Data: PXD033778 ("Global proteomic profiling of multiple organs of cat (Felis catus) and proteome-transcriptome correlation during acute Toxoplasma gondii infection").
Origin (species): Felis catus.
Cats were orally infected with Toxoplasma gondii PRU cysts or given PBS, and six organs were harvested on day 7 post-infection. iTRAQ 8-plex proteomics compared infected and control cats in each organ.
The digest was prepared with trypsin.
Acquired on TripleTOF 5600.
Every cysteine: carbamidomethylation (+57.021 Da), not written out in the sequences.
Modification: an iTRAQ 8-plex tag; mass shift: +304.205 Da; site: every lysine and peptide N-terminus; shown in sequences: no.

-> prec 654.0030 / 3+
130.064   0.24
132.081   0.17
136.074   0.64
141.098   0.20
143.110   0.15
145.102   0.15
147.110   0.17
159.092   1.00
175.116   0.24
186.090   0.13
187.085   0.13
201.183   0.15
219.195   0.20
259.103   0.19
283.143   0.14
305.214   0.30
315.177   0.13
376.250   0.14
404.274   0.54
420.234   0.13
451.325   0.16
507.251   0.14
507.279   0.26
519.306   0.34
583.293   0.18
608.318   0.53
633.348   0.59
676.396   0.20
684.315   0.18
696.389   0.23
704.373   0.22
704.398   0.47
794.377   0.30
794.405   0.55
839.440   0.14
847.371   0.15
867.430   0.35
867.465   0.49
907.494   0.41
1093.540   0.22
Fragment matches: {"y1+ +R": 175.12, "y5+": 608.32, "y6+ +W": 794.41, "y7+ +L": 907.49, "y8+ +W": 1093.54, "b1+ +V": 404.27, "b2+ +D": 519.31, "b3+ +N": 633.35, "b4+ +A": 704.40, "b5+ +Y": 867.47, "a4+": 676.40, "Y immonium": 136.07, "W immonium": 159.09, "whole tag": 305.21}
Peptide call: VDNAYWLWTFQGR
Est. probability: 0.99
Theoretical neutral mass: 1958.9946 Da; Explained intensity: 58%; Backbone bonds with an ion: 9 of 12; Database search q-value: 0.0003; From protein: Eukaryotic translation initiation factor 3 subunit B (EIF3B, A0ABI7W587); Location: 672-684; Taxon: Felis catus; Order not fixed by the main ion series: T9-G12